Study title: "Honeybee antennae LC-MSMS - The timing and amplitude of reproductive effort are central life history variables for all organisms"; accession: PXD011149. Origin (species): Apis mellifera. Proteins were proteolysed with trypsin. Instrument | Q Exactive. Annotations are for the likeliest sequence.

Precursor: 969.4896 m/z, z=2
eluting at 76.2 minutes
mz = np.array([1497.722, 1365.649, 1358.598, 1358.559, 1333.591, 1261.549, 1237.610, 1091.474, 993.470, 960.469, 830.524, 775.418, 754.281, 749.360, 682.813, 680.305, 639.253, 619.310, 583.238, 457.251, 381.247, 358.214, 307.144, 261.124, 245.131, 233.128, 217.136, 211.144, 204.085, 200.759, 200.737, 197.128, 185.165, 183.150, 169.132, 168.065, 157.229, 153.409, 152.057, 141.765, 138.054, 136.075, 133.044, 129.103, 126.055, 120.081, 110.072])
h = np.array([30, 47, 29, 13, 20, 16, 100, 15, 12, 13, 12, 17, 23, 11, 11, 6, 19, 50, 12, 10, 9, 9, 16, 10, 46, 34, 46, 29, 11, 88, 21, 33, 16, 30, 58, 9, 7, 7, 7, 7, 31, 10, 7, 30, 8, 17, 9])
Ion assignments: 775.418 y6; 1237.610 y10; 619.310 y10(2+); 1497.722 y12; 749.360 y12(2+); 245.131 b2; 129.103 y1-H2O; 217.136 a2; 120.081 imm. F; 136.075 imm. Y
Possible peptides:
1. MIPVPYPFSMEEELKK | fairly high, 90%
Modifications: none; Theoretical neutral mass: 1936.9678 Da; Intensity explained: 33%; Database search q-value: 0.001; From protein: Uncharacterized protein LOC413056 (LOC413056, A0A7M7MY60); Protein positions: 88-103; Organism: Apis mellifera; Neutral mass: 1936.965 Da; Order taken from the database: M1-I2, P3-V4, P5-Y6, P7-M10, E11-K16